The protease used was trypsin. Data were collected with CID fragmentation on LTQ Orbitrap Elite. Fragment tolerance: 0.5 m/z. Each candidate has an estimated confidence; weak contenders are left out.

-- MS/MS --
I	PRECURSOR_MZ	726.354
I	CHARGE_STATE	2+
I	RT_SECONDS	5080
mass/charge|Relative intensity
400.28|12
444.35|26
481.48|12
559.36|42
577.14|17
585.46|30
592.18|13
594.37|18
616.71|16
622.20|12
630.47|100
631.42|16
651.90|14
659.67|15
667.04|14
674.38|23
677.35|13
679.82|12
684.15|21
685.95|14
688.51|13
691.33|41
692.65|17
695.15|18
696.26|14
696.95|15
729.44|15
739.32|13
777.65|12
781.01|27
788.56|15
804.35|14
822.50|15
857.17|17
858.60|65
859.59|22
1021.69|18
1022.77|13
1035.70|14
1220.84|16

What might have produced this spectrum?
LSDDYEVADVLGR [0.99]

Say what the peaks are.
444.35: y4, 559.36: y5, 594.37: b5, 630.47: y6, 631.42: y6 isotope, 729.44: y7, 822.50: b7, 858.60: y8, 859.59: y8 isotope, 1021.69: y9, 1022.77: y9 isotope